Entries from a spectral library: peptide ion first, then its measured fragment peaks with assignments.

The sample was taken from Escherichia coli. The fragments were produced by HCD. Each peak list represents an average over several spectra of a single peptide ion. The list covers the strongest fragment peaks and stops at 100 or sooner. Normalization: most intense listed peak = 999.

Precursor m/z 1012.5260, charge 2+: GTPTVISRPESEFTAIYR
3.000:12
4.000:16
6.000:22
147.113:78
157.108:40 = y1-H2O
157.133:45 = int. AI-CO
158.092:95 = y1-NH3
171.113:79
175.119:888 = y1
181.097:115
185.128:54 = int. AI
206.092:57
232.140:84
253.127:27
280.165:138 = int. PTV-H2O
298.176:153 = int. PTV
321.155:353 = y2-NH3
338.182:140 = y2
339.166:130 = b4-H2O
357.177:105 = b4
411.259:71 = int. PTVI
434.240:85 = y3-NH3
438.235:308 = b5-H2O
451.267:52 = y3
456.245:167 = b5
522.304:67 = y4
551.320:90 = b6-H2O
569.330:63 = b6
637.367:62
708.363:46
728.363:62 = y12++
770.419:311 = y6
778.392:84 = b15-H2O++
787.397:59 = b15++
795.437:39 = b8-NH3
812.464:359 = b8
924.981:129 = y16-NH3++
933.490:147 = y16++
981.500:79
983.999:54
984.501:92
986.495:395 = y8
990.025:50
990.514:999
995.503:82
997.522:95
1003.522:884 = parent-H2O++
1038.560:312 = b10
1212.590:867 = y10
1254.635:222 = b12
1351.667:94 = y11-NH3
1438.697:325 = y12-NH3
1502.740:43 = b14
1551.785:256 = y13-NH3
1573.792:158 = b15
1686.877:165 = b16
1821.935:93 = a17
1849.929:254 = b17
1867.944:59
ID confidence: firm

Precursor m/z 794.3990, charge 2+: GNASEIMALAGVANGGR
101.072:35
104.053:37 = imm M
110.072:116
112.946:38
120.081:69
129.103:138
136.076:61
147.113:62
155.046:36 = b2-NH3
157.134:125
158.093:53 = y1-NH3
159.077:72 = int. AS
172.072:275 = b2
173.129:77
175.120:178 = y1
183.113:40
185.165:36
186.132:37
197.129:50
198.088:39
199.072:40 = int. SE-H2O
200.140:47
201.124:51
212.104:73
215.140:40
217.083:87 = int. SE
219.114:46
223.156:37
240.135:37
243.109:213 = b3
251.151:43
254.151:35
258.146:56
270.109:63 = int. ASE-H2O
272.161:61
283.104:38
285.120:79
288.120:50 = int. ASE
289.163:77 = y3
295.104:113
302.798:63
311.172:112
312.131:54 = b4-H2O
312.156:36 = int. SEI-H2O
313.115:58 = b4-NH3
325.188:58
330.142:42 = b4
330.167:66 = int. SEI
343.199:54
353.110:54
380.194:61
386.179:60 = y4-NH3
396.153:38
398.204:42
403.206:120 = y4
412.221:44
423.163:42
424.147:149
441.173:141 = b5-H2O
442.155:73 = b5-NH3
457.217:44 = y5-NH3
459.185:88 = b5
474.243:272 = y5
488.285:61
497.200:35
509.236:45
509.274:62
527.246:50
537.231:66
544.276:35 = a6
554.257:67 = b6-H2O
555.244:68 = b6-NH3
572.268:66 = b6
573.312:98 = y6
586.294:73
589.357:36
613.309:83 = y7-NH3
614.402:37
626.281:44
630.333:830 = y7
677.364:60
686.285:35 = b7-NH3
701.371:817 = y8
712.380:54
749.432:35
757.321:53 = b8-NH3
774.347:44 = b8
814.455:621 = y9
885.493:790 = y10
896.502:44
933.491:200
977.542:37
1012.582:95
1016.533:999 = y11
1042.563:93
1043.566:159
1046.576:48
1129.616:482 = y12
1258.662:158 = y13
1345.690:114 = y14
ID confidence: firm

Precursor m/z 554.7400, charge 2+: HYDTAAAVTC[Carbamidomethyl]
120.081:47
127.087:35
129.103:196
130.086:88
133.043:113 = imm C(cam)
136.076:83 = imm Y
138.067:39
141.102:51
147.113:107
156.077:29
157.097:25
157.133:32
158.093:40
162.022:79
166.061:29
166.098:129
167.094:25
169.097:49
173.093:26
173.129:36
175.119:481
179.049:457 = y1
185.092:29
185.165:55
186.087:25
186.123:30
187.144:25
193.110:33
194.092:44
194.129:94
195.088:265
197.129:26
200.140:26
201.123:40
207.113:53
211.119:68
215.141:33
219.043:82
221.104:121
225.125:51
226.156:31
228.135:35
237.134:40
239.114:621
239.141:46
240.171:57
241.093:27
243.152:27
244.129:30
253.093:25
260.198:31
268.167:96
270.182:57
272.171:35
273.134:72 = a2
280.097:388 = y2
283.140:71
290.162:292
293.164:28
296.160:95
296.196:39
301.129:81 = b2
302.500:37
302.539:35
306.193:189
308.172:142
316.177:205
334.188:91
338.169:34
341.222:31
352.199:48
368.228:51
378.702:34
396.224:71
398.149:42 = b3-H2O
398.238:26
416.156:28 = b3
432.191:26 = y4-H2O
459.256:58
511.323:31
517.210:39 = b4
537.343:38
545.297:197
582.284:37
588.233:28 = b5
598.304:27
659.263:122
660.279:30
702.323:50 = a7
712.306:52 = b7-H2O
730.313:172 = b7
739.375:59
756.401:999
823.345:57
829.382:39 = b8
852.471:29
869.485:351
887.437:31
970.533:273
980.521:106
ID confidence: firm

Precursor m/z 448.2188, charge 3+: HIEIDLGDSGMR
101.071:33
102.055:17 = imm E
103.055:24
104.053:94 = imm M
110.072:327 = imm H
112.087:27 = imm R-NH3
113.071:18
115.050:11
115.087:27
116.071:17
120.081:722
127.050:79 = int. SG-H2O
129.102:88
130.086:31
136.076:54
138.066:32
143.118:29 = int. LG-CO
145.061:51 = int. SG
147.113:56
155.118:16
158.092:72 = y1-NH3
159.092:22
161.074:14 = int. GM-CO
162.091:38
169.097:114
171.113:46 = int. LG
173.056:67 = int. GD
173.128:26
174.070:12
175.071:38 = int. DS-CO
175.119:280 = y1
178.134:40
183.113:70
187.144:19
189.069:14 = int. GM
197.128:17
200.139:40
201.123:79
203.066:23 = int. DS
206.128:11
207.113:109
215.139:33
218.150:52
223.155:386 = a2
224.139:28
225.610:33 = y4++
230.602:13
233.144:32
233.165:215
235.107:44
242.077:21
251.150:476 = b2
254.113:574
274.118:34 = y5-H2O++
289.133:46 = y2-NH3
299.099:19
302.629:34 = y6-H2O++
304.655:19 = b5++
306.159:74 = y2
328.144:15
338.194:25
346.154:39 = y3-NH3
354.141:13
361.026:29
362.026:55
362.182:208 = b3-H2O
363.181:301 = y3
366.177:16
372.151:16
380.192:250 = b3
432.199:33 = y4-H2O
433.187:41 = y4-NH3
450.213:770 = y4
452.212:21
460.197:13
465.282:38 = a4
475.267:28 = b4-H2O
493.277:221 = b4
495.220:15
547.224:49 = y5-H2O
548.216:21 = y5-NH3
565.240:318 = y5
570.335:549
590.293:30 = b5-H2O
604.250:116 = y6-H2O
605.242:39
608.303:999 = b5
622.261:651 = y6
636.308:270
660.355:104
693.391:15 = a6
721.386:29 = b6
735.344:65 = y7
747.387:138
778.407:20 = b7
893.434:20 = b8
ID confidence: firm